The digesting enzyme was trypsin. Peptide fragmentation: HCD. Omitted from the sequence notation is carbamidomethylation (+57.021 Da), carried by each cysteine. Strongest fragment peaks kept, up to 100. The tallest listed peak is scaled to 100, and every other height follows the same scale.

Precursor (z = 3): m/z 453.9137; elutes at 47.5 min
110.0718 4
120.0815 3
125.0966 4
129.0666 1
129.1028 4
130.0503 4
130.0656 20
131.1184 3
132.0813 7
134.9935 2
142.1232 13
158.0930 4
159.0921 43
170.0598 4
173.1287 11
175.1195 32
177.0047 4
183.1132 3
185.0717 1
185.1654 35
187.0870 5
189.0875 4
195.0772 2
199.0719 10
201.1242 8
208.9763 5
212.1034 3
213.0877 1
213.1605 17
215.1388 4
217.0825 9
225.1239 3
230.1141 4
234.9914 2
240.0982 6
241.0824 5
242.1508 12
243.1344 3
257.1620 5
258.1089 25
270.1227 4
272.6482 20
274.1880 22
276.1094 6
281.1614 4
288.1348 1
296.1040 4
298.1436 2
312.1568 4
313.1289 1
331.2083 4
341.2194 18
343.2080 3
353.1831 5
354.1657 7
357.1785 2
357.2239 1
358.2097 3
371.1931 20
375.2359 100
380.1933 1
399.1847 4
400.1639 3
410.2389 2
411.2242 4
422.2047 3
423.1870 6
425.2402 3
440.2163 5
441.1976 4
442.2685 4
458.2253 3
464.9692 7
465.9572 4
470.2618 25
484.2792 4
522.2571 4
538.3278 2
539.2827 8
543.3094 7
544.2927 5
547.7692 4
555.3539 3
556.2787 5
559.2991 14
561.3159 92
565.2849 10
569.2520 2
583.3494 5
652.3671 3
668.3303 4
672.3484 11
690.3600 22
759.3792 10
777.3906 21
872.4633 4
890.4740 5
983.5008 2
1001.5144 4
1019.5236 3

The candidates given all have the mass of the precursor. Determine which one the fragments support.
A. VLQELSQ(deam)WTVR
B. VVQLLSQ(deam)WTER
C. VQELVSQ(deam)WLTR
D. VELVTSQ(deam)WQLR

It is A, VLQELSQ(deam)WTVR. In terms of matched b and y ions, the counts are 13 for A, 1 for B, 4 for C and 1 for D.

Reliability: 0.99
Labelled peaks: [(158.0930, "y1-NH3"), (159.0921, "imm(W)"), (173.1287, "internal LS-CO"), (175.1195, "y1"), (183.1132, "internal LS-H2O"), (185.1654, "a2"), (189.0875, "internal SQ(deam)-CO"), (199.0719, "internal SQ(deam)-H2O"), (201.1242, "internal LS"), (213.1605, "b2"), (215.1388, "internal EL-CO"), (217.0825, "internal SQ(deam)"), (225.1239, "internal EL-H2O"), (230.1141, "internal QE-CO"), (240.0982, "internal QE-H2O"), (242.1508, "internal LQ"), (243.1344, "internal EL"), (257.1620, "y2-NH3"), (258.1089, "internal QE"), (270.1227, "internal WT-H2O"), (272.6482, "y4-NH3 2+"), (274.1880, "y2"), (281.1614, "y4 2+"), (288.1348, "internal WT"), (341.2194, "b3"), (353.1831, "internal LQE-H2O"), (357.2239, "y3-H2O"), (358.2097, "y3-NH3"), (371.1931, "internal LQE"), (375.2359, "y3"), (380.1933, "y6-H2O 2+"), (442.2685, "a4"), (458.2253, "internal QELS"), (470.2618, "b4"), (484.2792, "internal LQEL"), (543.3094, "y4-H2O"), (544.2927, "y4-NH3"), (555.3539, "a5"), (561.3159, "y4"), (565.2849, "y9-H2O 2+"), (583.3494, "b5"), (652.3671, "b6-H2O"), (672.3484, "y5-H2O"), (690.3600, "y5"), (759.3792, "y6-H2O"), (777.3906, "y6"), (872.4633, "y7-H2O"), (890.4740, "y7"), (1001.5144, "y8-H2O"), (1019.5236, "y8")]